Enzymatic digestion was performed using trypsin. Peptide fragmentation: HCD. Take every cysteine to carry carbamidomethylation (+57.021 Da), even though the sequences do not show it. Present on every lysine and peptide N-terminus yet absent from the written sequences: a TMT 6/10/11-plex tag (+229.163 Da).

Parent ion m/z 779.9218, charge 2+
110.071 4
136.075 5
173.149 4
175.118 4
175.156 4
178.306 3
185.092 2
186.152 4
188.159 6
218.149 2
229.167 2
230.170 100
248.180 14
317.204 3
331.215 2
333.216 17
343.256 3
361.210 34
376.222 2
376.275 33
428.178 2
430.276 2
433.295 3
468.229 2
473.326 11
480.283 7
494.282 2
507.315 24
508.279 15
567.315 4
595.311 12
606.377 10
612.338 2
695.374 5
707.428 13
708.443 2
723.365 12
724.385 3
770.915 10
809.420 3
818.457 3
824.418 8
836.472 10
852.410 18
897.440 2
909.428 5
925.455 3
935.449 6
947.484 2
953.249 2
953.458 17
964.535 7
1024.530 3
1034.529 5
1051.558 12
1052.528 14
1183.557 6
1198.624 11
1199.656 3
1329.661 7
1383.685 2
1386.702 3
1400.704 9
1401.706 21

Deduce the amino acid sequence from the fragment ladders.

The precursor ion (m/z 779.9218, charge 2+) has a neutral mass of 1557.829 Da.

y ladder from the C-terminus, baseline water + proton = 19.018:
y1 376.275: +357.257 = K(+229.16)
y2 507.315: +131.040 = M
y3 606.377: +99.062 = V
y4 707.428: +101.051 = T
y5 836.472: +129.044 = E
y6 964.535: +128.063 = Q
y7 1051.558: +87.023 = S
y8 1198.624: +147.066 = F
The last y ion falls 360.21 short of MH+, which corresponds to M with the terminal +229.16

From a start of one proton (1.007), the b ions read from the N-terminal end:
b1 361.210: +360.203 = M with the terminal +229.16
b2 508.279: +147.069 = F
b3 595.311: +87.032 = S
b4 723.365: +128.054 = Q
b5 852.410: +129.045 = E
b6 953.458: +101.048 = T
b7 1052.528: +99.070 = V
b8 1183.557: +131.029 = M
Subtract the last b ion from the whole peptide (MH+, less water): 357.27 = K(+229.16)

It matches MFSQETVMK, which is 1557.830 Da by calculation.

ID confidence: very strong
Peak labels: whole tag = 230.17, a1 = 333.22, b1 = 361.21, y1 = 376.28, a2 = 480.28, y2 = 507.32, b2 = 508.28, a3 = 567.32, b3 = 595.31, y3 = 606.38, a4 = 695.37, y4 = 707.43, b4 = 723.37, parent-18^2+ = 770.92, y5-18 = 818.46, a5 = 824.42, y5 = 836.47, b5 = 852.41, b6-18 = 935.45, b6 = 953.46, y6 = 964.54, a7 = 1024.53, b7-18 = 1034.53, y7 = 1051.56, b7 = 1052.53, b8 = 1183.56, y8 = 1198.62